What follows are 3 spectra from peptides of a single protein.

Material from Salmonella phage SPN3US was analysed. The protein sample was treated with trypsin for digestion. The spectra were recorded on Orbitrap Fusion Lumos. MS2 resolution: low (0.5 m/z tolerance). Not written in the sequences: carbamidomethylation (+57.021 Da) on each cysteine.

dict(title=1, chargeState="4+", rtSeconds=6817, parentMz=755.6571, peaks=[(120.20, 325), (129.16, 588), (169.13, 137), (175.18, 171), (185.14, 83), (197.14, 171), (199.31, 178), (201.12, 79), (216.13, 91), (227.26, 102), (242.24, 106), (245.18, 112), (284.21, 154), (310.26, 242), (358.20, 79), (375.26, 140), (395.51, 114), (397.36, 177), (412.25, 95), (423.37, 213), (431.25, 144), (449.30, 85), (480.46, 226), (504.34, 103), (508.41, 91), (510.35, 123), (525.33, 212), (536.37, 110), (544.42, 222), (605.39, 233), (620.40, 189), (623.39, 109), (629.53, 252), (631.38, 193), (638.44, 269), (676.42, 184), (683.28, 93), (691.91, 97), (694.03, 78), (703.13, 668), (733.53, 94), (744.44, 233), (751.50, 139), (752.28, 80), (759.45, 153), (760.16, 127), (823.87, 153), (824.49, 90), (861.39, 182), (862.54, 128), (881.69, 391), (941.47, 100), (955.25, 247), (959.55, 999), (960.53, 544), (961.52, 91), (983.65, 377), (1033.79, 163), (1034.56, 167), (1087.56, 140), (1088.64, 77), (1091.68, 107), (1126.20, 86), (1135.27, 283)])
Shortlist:
1. GASPVLLISDTGFDELFGLKPSVATESLR, 99%
Peak assignments:
m/z 959.55: y9
m/z 703.13: y13(2+)
m/z 129.16: b2
m/z 960.53: y9 M+1
m/z 881.69: y16(2+)
m/z 983.65: y18(2+)
m/z 120.20: Imm-F
m/z 1135.27: y21(2+)
m/z 638.44: b7
m/z 629.53: y12(2+)
m/z 955.25: y17(2+)
m/z 605.39: y5
m/z 480.46: y9(2+)
m/z 525.33: b6
m/z 620.40: b7-H2O
m/z 676.42: y6
m/z 175.18: y1
m/z 823.87: y15(2+)
m/z 759.45: y14(2+)
m/z 1087.56: y10
m/z 375.26: y3
m/z 751.50: b8
m/z 862.54: y8
m/z 1091.68: y20(2+)
m/z 504.34: y4
m/z 412.25: b5
m/z 733.53: b8-H2O
m/z 216.13: b3
m/z 358.20: y3-NH3
m/z 694.03: y13-H2O(2+)
m/z 1088.64: y10 M+1

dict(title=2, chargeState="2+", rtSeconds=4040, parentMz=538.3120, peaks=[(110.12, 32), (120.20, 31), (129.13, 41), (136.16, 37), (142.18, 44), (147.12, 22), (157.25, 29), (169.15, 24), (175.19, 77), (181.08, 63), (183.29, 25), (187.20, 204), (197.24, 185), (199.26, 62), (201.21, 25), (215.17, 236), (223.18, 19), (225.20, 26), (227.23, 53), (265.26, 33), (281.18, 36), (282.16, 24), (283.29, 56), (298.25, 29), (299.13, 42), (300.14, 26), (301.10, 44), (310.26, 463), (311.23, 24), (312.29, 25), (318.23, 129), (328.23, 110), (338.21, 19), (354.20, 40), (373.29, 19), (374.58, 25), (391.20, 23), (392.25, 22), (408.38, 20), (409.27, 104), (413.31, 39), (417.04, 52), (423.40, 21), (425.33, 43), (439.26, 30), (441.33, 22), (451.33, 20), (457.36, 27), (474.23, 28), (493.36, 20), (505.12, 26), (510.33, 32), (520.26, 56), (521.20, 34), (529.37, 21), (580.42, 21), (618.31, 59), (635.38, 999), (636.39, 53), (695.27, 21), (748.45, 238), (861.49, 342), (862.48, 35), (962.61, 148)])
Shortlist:
1. ITLLPEAYR, 99%
Peak assignments:
m/z 635.38: y5
m/z 310.26: b3-H2O
m/z 861.49: y7
m/z 748.45: y6
m/z 215.17: b2
m/z 187.20: a2
m/z 197.24: b2-H2O
m/z 962.61: y8
m/z 318.23: y5(2+)
m/z 328.23: b3
m/z 409.27: y3
m/z 175.19: y1
m/z 618.31: y5-NH3
m/z 520.26: y4-H2O
m/z 636.39: y5 M+1
m/z 413.31: a4
m/z 136.16: Imm-Y
m/z 862.48: y7 M+1
m/z 157.25: y1-H2O
m/z 441.33: b4
m/z 423.40: b4-H2O
m/z 529.37: precursor-H2O(2+)
m/z 338.21: y2

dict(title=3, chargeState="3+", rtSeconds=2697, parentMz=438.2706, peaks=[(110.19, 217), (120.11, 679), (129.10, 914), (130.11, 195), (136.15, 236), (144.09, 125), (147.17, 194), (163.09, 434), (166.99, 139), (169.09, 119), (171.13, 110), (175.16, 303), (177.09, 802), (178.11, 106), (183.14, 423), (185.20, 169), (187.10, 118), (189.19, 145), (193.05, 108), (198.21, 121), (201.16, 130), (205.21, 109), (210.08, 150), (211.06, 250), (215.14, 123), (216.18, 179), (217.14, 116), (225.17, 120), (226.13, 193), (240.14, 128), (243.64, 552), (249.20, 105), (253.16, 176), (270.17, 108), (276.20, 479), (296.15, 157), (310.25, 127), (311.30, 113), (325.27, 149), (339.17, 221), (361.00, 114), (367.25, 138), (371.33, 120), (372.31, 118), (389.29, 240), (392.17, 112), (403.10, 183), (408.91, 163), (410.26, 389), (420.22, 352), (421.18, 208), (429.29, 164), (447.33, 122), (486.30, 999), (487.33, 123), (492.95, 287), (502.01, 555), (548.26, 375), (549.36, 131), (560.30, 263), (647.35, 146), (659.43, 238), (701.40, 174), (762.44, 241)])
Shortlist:
1. KQEILSKPLTR, 99%
Peak assignments:
m/z 486.30: y4
m/z 129.10: b2(2+)
m/z 243.64: y4(2+)
m/z 276.20: y2
m/z 175.16: y1
m/z 389.29: y3
m/z 701.40: y6
m/z 240.14: b2-NH3
m/z 487.33: y4 M+1

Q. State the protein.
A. Putative virion structural protein 8 (SPN3US_0081, G5DEH4).

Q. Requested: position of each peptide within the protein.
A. GASPVLLISDTGFDELFGLKPSVATESLR (136-164), ITLLPEAYR (241-249), KQEILSKPLTR (645-655).

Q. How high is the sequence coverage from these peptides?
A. 5% coverage, from 49 of 913 residues.